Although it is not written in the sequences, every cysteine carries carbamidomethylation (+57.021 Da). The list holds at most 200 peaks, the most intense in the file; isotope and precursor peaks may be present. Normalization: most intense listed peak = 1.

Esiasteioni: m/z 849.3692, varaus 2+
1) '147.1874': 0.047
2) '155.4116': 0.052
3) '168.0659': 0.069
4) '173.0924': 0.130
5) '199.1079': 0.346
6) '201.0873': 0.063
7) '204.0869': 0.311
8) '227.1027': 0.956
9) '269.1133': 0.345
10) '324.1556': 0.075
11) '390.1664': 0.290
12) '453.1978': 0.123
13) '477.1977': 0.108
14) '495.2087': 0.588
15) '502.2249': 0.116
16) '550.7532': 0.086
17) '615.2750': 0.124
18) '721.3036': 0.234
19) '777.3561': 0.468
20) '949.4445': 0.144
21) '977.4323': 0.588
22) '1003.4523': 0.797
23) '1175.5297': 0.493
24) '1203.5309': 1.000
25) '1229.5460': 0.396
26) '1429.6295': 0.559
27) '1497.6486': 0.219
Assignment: AEPSYRGSEPEPEYS
Confidence: 0.90
Competing matches: none in contention
Explained intensity: 70% | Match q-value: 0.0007 | From protein: Src substrate cortactin (Cttn, Q60598) | Species: Mus musculus | Residues the ladder does not order: A1-E2, P3-E9, P10-E11, P12-E13, Y14-S15
Identified fragments:
173.0924 a2
199.1079 EP-CO internal
201.0873 b2
227.1027 EP internal
269.1133 y2
324.1556 PEP internal
390.1664 PEY internal
453.1978 EPEP internal
477.1977 y4-H2O
495.2087 y4
721.3036 y6
977.4323 b9
1175.5297 a11
1203.5309 b11
1429.6295 b13
1497.6486 y13

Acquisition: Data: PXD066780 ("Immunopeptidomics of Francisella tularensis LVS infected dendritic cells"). Proteolytic digestion was not part of the sample preparation. What were the spectra measured on? Q Exactive.